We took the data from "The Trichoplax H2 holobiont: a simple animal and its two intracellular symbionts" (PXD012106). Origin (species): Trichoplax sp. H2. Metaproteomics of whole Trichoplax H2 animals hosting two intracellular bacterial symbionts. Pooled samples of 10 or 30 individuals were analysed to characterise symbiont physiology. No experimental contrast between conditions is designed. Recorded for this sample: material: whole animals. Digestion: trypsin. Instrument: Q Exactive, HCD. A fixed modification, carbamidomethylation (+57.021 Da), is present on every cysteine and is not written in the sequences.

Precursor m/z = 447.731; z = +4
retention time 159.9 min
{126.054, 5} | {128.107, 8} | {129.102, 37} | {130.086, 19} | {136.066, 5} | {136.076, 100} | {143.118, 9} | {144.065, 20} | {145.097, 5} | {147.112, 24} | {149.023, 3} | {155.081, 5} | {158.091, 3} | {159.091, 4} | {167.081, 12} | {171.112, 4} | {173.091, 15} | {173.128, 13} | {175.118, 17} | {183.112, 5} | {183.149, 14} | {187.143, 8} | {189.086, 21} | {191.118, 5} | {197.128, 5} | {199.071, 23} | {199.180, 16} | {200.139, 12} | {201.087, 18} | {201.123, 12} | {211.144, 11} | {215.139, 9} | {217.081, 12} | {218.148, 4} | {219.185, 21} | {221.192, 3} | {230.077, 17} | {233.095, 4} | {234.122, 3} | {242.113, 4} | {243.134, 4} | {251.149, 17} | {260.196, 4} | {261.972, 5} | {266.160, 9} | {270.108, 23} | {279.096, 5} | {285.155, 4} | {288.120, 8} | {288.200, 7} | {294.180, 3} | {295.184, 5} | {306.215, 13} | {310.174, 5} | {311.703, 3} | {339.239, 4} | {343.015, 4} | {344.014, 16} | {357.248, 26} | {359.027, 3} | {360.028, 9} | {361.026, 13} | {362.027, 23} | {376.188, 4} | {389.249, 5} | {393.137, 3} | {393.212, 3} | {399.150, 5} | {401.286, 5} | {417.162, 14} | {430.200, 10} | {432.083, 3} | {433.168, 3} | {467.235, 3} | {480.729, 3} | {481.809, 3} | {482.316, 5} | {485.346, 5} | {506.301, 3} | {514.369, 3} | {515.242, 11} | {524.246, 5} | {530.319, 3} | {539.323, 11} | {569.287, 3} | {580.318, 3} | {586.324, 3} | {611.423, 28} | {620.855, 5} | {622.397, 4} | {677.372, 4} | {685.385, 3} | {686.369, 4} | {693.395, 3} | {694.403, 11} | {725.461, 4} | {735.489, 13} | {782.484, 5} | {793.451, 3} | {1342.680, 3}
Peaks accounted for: 147.112 (y1 +K) | 260.196 (y2 +L) | 357.248 (y3 +P) | 485.346 (y4 +K) | 622.397 (y5 +H) | 311.703 (y5^2) | 735.489 (y6 +L) | 481.809 (y8^2 +NI) | 539.323 (y9^2 +D) | 620.855 (y10^2 +Y) | 686.369 (y11^2 +M) | 217.081 (b2 +DT) | 288.120 (b3 +A) | 417.162 (b4 +E) | 129.102 (y1-H2O) | 130.086 (y1-NH3) | 339.239 (y3-H2O) | 530.319 (y9-H2O^2) | 677.372 (y11-H2O^2) | 199.071 (b2-H2O) | 270.108 (b3-H2O) | 399.150 (b4-H2O) | 189.086 (a2) | 393.137 (internal YDN) | 136.076 (imm Y)
Best candidate: DTAEMYDNILHKPLK (almost certain, 99%)
PTMs: none; Elemental formula: C79H126N20O25S; Monoisotopic mass: 1786.8924 Da; Precursor neutral mass: 1786.895 Da